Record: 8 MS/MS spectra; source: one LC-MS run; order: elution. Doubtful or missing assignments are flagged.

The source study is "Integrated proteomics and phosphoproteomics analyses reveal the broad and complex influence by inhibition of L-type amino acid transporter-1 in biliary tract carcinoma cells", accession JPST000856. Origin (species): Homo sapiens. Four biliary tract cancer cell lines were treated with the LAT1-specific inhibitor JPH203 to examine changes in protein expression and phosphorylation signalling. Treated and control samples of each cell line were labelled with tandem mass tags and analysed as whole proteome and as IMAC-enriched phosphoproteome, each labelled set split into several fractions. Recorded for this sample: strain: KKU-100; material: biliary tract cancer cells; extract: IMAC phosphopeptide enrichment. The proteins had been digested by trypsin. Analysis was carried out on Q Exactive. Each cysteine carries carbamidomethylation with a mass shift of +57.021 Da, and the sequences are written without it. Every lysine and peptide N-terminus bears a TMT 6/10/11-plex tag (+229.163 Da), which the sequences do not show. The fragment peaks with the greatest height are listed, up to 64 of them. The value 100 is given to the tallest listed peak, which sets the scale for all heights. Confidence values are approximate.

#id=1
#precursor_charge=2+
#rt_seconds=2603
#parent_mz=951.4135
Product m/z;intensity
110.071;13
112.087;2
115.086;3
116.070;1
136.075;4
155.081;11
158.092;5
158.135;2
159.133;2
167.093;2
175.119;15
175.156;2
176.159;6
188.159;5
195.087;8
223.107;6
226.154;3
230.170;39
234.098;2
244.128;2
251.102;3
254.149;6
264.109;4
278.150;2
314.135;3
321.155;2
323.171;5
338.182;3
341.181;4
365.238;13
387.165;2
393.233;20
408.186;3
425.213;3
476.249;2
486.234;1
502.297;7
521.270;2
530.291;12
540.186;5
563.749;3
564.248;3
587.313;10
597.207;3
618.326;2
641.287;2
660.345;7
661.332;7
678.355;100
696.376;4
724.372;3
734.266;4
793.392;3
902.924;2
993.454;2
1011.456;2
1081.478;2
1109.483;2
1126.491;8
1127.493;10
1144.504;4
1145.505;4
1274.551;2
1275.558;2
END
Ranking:
1) YHGHS[Phospho]MSDPGVSYR (65%)
2) YHGHSMS[Phospho]DPGVSYR (35%)
Fragment ions (best match): 678.36 = y6, 230.17 = intact tag, 393.23 = b1, 175.12 = y1, 110.07 = Imm-H, 365.24 = a1, 530.29 = b2, 155.08 = int. PG, 1127.49 = b8-H3PO4 isotope, 587.31 = b3, 1126.49 = b8-H3PO4, 195.09 = int. HG, 502.30 = a2, 661.33 = y6-NH3, 660.35 = y6-H2O, 223.11 = int. SY-CO, 254.15 = int. PGV, 158.09 = y1-NH3, 341.18 = int. PGVS, 696.38 = a4, 136.08 = Imm-Y, 251.10 = int. SY, 724.37 = b4, 564.25 = b8-H3PO4++ isotope, 408.19 = y3-NH3, 425.21 = y3, 338.18 = y2, 563.75 = b8-H3PO4++, 321.16 = y2-NH3, 112.09 = Imm-R-NH3, 1011.46 = y9, 1275.56 = y12-H3PO4 isotope, 167.09 = int. HG-CO, 244.13 = int. GVS, 1274.55 = y12-H3PO4

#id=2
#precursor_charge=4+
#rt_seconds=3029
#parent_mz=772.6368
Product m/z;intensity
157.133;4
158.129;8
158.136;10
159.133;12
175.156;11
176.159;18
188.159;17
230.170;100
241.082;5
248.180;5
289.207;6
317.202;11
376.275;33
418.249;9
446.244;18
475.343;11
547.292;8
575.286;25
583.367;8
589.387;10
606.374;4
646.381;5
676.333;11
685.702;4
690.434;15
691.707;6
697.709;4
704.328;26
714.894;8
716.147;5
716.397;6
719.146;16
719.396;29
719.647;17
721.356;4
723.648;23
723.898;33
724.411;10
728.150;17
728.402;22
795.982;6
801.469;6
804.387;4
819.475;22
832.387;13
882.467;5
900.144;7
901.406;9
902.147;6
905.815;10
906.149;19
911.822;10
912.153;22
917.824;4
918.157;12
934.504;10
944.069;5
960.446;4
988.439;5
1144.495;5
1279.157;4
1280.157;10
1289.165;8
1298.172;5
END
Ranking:
1) SEEEQS[Phospho]SSS[Phospho]VKKDETNVK (25%)
2) SEEEQS[Phospho]SS[Phospho]SVKKDETNVK (25%)
3) SEEEQSS[Phospho]SS[Phospho]VKKDETNVK (15%)
4) SEEEQSS[Phospho]S[Phospho]SVKKDETNVK (15%)
5) another sequence or form (20%)
Fragment ions (best match): 230.17 = intact tag, 376.28 = y1, 704.33 = b4, 575.29 = b3, 819.48 = y5, 446.24 = b2, 690.43 = y4, 832.39 = b5, 676.33 = a4, 475.34 = y2, 317.20 = b1, 934.50 = y6, 589.39 = y3, 418.25 = a2, 901.41 = b6-H3PO4, 583.37 = y9+++, 547.29 = a3, 801.47 = y5-H2O, 289.21 = a1, 646.38 = y7++, 988.44 = b7-H3PO4, 804.39 = a5

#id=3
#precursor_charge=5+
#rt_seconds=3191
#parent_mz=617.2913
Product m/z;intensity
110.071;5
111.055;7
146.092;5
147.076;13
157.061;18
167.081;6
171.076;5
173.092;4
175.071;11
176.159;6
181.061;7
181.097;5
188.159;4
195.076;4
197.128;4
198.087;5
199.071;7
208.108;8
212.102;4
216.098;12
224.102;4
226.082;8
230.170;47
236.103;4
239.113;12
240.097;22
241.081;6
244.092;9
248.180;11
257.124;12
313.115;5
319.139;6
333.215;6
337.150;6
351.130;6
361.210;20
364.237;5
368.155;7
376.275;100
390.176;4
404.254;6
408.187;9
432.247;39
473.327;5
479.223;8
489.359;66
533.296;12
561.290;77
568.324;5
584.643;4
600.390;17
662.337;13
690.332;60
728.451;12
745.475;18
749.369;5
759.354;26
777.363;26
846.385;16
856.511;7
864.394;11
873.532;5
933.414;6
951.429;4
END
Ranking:
1) MAEESSSSSSSSS[Phospho]PTAATSQQQQLK (30%)
2) MAEESSSSS[Phospho]SSSSPTAATSQQQQLK (10%)
3) MAEESSSS[Phospho]SSSSSPTAATSQQQQLK (10%)
4) MAEESSSSSS[Phospho]SSSPTAATSQQQQLK (5%)
5) another sequence or form (45%)
Fragment ions (best match): 376.28 = y1, 561.29 = b3, 489.36 = y2, 690.33 = b4, 230.17 = intact tag, 432.25 = b2, 759.35 = b5-H2O, 777.36 = b5, 361.21 = b1, 157.06 = int. SS-H2O, 745.48 = y4, 600.39 = y3-NH3, 846.39 = b6-H2O, 662.34 = a4, 147.08 = int. SS-CO, 728.45 = y4-NH3, 216.10 = int. SQ, 533.30 = a3, 257.12 = int. QQ, 864.39 = b6, 175.07 = int. SS, 856.51 = y5-NH3, 333.22 = a1, 933.41 = b7-H2O, 404.25 = a2, 749.37 = a5, 198.09 = int. SQ-H2O, 873.53 = y5, 951.43 = b7, 173.09 = int. TA

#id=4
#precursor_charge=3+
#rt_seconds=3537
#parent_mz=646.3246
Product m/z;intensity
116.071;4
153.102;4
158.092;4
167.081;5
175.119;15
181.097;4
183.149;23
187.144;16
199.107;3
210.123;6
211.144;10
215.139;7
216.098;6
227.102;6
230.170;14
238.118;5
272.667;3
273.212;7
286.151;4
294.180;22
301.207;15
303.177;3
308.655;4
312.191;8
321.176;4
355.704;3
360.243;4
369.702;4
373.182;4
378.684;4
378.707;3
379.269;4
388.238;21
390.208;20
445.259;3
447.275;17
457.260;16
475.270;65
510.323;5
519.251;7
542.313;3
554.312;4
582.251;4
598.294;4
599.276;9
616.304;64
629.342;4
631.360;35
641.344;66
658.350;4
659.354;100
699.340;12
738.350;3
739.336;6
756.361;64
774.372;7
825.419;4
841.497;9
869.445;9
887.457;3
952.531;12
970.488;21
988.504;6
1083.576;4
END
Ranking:
1) ASSPSPLTIGT[Phospho]PESQR (95%)
Fragment ions: 659.35 = b5, 641.34 = b5-H2O, 475.27 = b3, 756.36 = y7-H3PO4, 616.30 = y5, 631.36 = a5, 183.15 = int. PL-CO, 294.18 = int. PLT-H2O, 388.24 = b2, 970.49 = y9-H3PO4, 390.21 = y3, 447.28 = a3, 187.14 = int. LT-CO, 457.26 = b3-H2O, 301.21 = b1, 175.12 = y1, 230.17 = intact tag, 952.53 = b8-H2O, 699.34 = y6-H3PO4, 211.14 = int. PL, 869.45 = y8-H3PO4, 599.28 = y5-NH3, 312.19 = int. PLT, 273.21 = a1, 519.25 = y4, 215.14 = int. LT, 227.10 = int. PE, 216.10 = int. SQ, 378.68 = y7-H3PO4++, 360.24 = a2, 598.29 = y5-H2O, 373.18 = y3-NH3, 554.31 = b4-H2O, 286.15 = y2-NH3, 158.09 = y1-NH3, 308.66 = y5++, 1083.58 = y10-H3PO4, 199.11 = int. PE-CO, 303.18 = y2

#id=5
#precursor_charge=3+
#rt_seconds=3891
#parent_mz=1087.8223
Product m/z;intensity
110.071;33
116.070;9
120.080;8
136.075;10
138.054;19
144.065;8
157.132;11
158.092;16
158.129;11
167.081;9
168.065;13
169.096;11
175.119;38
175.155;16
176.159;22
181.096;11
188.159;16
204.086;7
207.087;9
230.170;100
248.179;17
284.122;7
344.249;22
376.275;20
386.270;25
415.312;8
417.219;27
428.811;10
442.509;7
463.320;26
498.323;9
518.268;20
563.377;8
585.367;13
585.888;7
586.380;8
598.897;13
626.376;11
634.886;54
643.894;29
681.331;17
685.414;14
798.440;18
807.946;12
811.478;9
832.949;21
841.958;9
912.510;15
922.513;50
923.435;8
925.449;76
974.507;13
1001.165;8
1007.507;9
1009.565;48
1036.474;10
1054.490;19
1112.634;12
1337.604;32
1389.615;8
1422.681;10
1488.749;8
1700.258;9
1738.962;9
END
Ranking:
1) RLKS[Phospho]VEDEM[Oxidation]DS[Phospho]PGEEPFYTGQGR (99%)
Fragment ions: 230.17 = intact tag, 925.45 = y8, 634.89 = b7-H3PO4++, 175.12 = y1, 1337.60 = y12, 417.22 = y4, 463.32 = b4-H3PO4++, 386.27 = b1, 518.27 = y5, 1054.49 = y9, 681.33 = y6, 158.09 = y1-NH3, 1036.47 = y9-H2O, 136.08 = Imm-Y, 428.81 = b3++, 1389.62 = y22-H3PO4++, 120.08 = Imm-F, 284.12 = int. PGE

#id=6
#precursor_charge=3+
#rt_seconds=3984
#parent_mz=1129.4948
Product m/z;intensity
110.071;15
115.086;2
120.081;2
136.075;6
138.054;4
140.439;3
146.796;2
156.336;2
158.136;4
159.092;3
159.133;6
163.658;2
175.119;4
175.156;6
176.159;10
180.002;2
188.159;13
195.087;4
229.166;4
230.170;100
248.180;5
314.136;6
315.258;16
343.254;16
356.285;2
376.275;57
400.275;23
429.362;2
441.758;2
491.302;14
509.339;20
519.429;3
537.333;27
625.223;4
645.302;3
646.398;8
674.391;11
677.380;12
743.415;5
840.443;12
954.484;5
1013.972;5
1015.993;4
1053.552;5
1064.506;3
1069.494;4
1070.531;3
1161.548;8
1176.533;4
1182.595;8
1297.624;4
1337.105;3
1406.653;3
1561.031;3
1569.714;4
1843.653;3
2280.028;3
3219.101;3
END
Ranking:
1) IGHHS[Phospho]TSDDSSAYRS[Phospho]VDEVNYWDK (45%)
2) IGHHSTS[Phospho]DDSSAYRS[Phospho]VDEVNYWDK (20%)
3) IGHHST[Phospho]SDDSSAYRS[Phospho]VDEVNYWDK (10%)
4) IGHHS[Phospho]TSDDSSAY[Phospho]RSVDEVNYWDK (10%)
5) another sequence or form (15%)
Fragment ions (best match): 230.17 = intact tag, 376.28 = y1, 537.33 = b3, 400.28 = b2, 509.34 = a3, 343.25 = b1, 315.26 = a1, 110.07 = Imm-H, 491.30 = y2, 677.38 = y3, 840.44 = y4, 674.39 = b4, 646.40 = a4, 1182.60 = y7, 1161.55 = b9-H3PO4, 136.08 = Imm-Y, 1053.55 = y6, 954.48 = y5, 743.42 = b5-H3PO4, 195.09 = int. GH, 1297.62 = y8, 1569.71 = b13-H3PO4, 159.09 = Imm-W, 1406.65 = b12-H3PO4

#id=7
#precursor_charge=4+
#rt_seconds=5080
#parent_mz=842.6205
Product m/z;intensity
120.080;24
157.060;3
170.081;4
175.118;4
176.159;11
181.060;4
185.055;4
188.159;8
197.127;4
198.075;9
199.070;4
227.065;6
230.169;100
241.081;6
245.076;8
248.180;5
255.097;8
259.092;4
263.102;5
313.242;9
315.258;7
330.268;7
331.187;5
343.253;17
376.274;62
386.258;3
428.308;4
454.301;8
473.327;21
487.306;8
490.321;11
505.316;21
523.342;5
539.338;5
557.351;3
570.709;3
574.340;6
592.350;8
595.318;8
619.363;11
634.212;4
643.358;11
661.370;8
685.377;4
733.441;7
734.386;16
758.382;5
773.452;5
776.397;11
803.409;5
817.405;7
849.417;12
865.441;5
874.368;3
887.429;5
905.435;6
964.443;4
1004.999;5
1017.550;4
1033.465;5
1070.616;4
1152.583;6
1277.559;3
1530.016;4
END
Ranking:
1) LFEDDDS[Phospho]NEKLFDEEEDS[Phospho]SEK (60%)
2) LFEDDDS[Phospho]NEKLFDEEEDSS[Phospho]EK (35%)
Fragment ions (best match): 230.17 = intact tag, 376.27 = y1, 120.08 = Imm-F, 505.32 = y2, 343.25 = b1, 734.39 = b4, 849.42 = b5, 776.40 = y5-H3PO4, 490.32 = b2, 619.36 = b3, 592.35 = y3, 245.08 = int. ED, 661.37 = y4-H3PO4, 487.31 = y2-H2O, 817.41 = b10-H3PO4++, 733.44 = int. KLFD, 315.26 = a1, 241.08 = int. EE-H2O, 574.34 = y3-H2O, 905.44 = y6-H3PO4, 227.07 = int. ED-H2O, 1005.00 = b13-H3PO4++, 263.10 = int. FD, 331.19 = y4-H3PO4++, 1033.47 = b7-H3PO4, 259.09 = int. EE, 964.44 = b6, 874.37 = y5

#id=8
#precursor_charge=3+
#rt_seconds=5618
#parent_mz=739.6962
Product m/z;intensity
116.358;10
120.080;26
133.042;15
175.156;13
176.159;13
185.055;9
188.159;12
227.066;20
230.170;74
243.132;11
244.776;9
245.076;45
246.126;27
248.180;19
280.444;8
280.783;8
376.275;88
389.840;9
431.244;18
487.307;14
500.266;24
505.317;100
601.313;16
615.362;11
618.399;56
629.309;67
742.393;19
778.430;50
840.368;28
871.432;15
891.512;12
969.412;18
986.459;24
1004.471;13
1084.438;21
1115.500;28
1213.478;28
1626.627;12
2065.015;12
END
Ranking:
1) SNS[Phospho]ELEDEILCLEK (98%)
Fragment ions: 505.32 = y2, 376.28 = y1, 230.17 = intact tag, 629.31 = b4-H3PO4, 618.40 = y3, 778.43 = y4, 245.08 = int. ED, 1115.50 = b8-H3PO4, 1213.48 = b8, 840.37 = b5, 500.27 = b3-H3PO4, 986.46 = b7-H3PO4, 1084.44 = b7, 227.07 = int. ED-H2O, 742.39 = b5-H3PO4, 431.24 = b2, 969.41 = b6, 133.04 = Imm-C(cam), 871.43 = b6-H3PO4, 487.31 = y2-H2O, 891.51 = y5, 243.13 = int. EL